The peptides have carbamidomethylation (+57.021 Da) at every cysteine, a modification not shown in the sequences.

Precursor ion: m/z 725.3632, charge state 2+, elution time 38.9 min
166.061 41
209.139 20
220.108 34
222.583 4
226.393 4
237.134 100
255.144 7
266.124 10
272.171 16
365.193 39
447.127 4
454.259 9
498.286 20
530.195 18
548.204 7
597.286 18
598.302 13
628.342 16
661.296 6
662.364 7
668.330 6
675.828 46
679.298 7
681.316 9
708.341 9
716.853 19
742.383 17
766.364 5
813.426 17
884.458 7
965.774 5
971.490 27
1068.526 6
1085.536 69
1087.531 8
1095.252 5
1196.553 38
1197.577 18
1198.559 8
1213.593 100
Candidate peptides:
1) VHQNSAANGGELPR, probability 0.99
Modifications: none; Protein: Malate dehydrogenase (mdh, Q6MM15); Residues: 327-340; Order taken from the database: G9-L12, P13-R14
Ions assigned: 209.139 is a2, 237.134 is b2, 255.144 is y2-NH3, 266.124 is internal-HQ, 272.171 is y2, 365.193 is b3, 628.342 is y6, 675.828 is y13 2+, 708.341 is b7, 716.853 is p-NH3 2+, 742.383 is y7, 813.426 is y8, 884.458 is y9, 971.490 is y10, 1085.536 is y11, 1213.593 is y12

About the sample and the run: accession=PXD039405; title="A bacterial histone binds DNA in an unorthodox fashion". The digest was prepared with trypsin. Fragmentation by HCD.